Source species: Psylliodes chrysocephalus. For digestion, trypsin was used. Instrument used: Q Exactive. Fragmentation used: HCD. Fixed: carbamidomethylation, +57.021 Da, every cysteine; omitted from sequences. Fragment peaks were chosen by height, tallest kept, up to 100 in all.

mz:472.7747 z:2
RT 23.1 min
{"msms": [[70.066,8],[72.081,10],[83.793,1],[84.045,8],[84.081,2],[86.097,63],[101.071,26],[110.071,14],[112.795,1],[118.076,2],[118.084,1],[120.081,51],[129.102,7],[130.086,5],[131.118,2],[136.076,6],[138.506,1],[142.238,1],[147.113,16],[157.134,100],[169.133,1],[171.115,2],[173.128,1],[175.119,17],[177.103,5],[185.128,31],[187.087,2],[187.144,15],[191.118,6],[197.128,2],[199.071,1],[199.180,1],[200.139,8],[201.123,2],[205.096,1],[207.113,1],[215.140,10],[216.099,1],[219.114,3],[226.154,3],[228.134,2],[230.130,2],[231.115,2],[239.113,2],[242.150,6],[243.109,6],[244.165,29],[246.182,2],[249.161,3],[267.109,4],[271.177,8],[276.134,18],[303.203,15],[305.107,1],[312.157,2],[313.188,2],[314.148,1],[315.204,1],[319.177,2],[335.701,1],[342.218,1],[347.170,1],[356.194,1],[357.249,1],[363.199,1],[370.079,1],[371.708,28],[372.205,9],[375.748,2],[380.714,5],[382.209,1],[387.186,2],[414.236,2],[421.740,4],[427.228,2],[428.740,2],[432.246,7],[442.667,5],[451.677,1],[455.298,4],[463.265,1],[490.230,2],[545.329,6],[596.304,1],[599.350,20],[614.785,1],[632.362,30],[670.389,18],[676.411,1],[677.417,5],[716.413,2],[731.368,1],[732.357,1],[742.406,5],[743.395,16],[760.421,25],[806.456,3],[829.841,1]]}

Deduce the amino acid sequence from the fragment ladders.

The precursor has m/z 472.7747 and charge 2+, which gives a neutral mass of 943.535 Da.

Take water plus a proton (19.018) as the start and read the y series from the C-terminus:
y1 147.113: +128.095 = K
y2 246.182: +99.069 = V
y3 303.203: +57.021 = G
y4 432.246: +129.043 = E
y5 545.329: +113.083 = L/I
y6 632.362: +87.033 = S
y7 760.421: +128.059 = Q
Between the last y ion and the whole peptide (MH+): 184.12 = a gap, perhaps A + L/I

Reading the b ions from the N-terminus, with a proton (1.007) as the start:
b2 185.128: +184.121 = a gap, perhaps A + L/I
b3 313.188: +128.060 = Q

From these steps alone: {184.121}QSLEGVK. L stands for leucine or isoleucine, which have the same mass.

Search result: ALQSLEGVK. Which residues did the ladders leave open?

184.121 = AL (calculated 184.121)
Calculated mass 943.534 Da; observed 943.535 Da.

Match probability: 99%
Labelled peaks: immonium V 72.081, immonium E-H2O 84.045, immonium K-NH3 84.081, immonium L/I 86.097, immonium Q 101.071, y1-H2O 129.102, y1-NH3 130.086, y1 147.113, a2 157.134, int. SL-CO 173.128, b2 185.128, int. SL 201.123, int. QS 216.099, int. LQ 242.150, y2 246.182, y3 303.203, b3 313.188, y7-H2O++ 371.708, y7-NH3++ 372.205, y7++ 380.714, b4-H2O 382.209, int. SLEG 387.186, y4-H2O 414.236, y8-NH3++ 428.740, y4 432.246, y5 545.329, y6 632.362, y7-H2O 742.406, y7-NH3 743.395, y7 760.421